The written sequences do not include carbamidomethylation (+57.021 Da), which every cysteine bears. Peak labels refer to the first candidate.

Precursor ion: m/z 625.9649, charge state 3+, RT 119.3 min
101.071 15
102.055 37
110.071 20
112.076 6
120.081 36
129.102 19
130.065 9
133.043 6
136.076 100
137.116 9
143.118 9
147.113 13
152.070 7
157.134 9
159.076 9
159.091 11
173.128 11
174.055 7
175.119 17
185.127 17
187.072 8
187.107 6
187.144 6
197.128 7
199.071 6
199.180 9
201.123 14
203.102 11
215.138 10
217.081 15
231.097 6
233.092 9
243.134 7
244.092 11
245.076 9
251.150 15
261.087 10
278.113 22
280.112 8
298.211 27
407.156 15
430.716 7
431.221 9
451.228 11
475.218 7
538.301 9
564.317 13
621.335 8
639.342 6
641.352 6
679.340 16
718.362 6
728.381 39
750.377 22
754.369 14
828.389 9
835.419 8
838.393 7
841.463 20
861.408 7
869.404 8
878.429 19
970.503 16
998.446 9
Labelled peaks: 101.071: immonium Q, 102.055: immonium E, 110.071: immonium H, 120.081: immonium F, 175.119: y1, 251.150: b2, 430.716: y7-H2O^2, 451.228: y3, 538.301: b5, 564.317: y4, 621.335: b6-H2O, 639.342: b6, 679.340: y5, 750.377: y6, 754.369: b7, 861.408: y7-NH3, 869.404: b8, 878.429: y7, 998.446: b9
ID: HLSSLTDN(+0.98)EQADIFER (0.99)
PTMs: deamidation on N8
Elemental formula: C79H122N22O31
Monoisotopic mass: 1874.8646 Da
Species: Homo sapiens
Observed mass: 1874.873 Da
Order not fixed by the main ion series: H1-L2, S3-L5, F14-E15

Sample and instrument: Sample species: Homo sapiens. Proteins were digested with trypsin. Frag. method: HCD.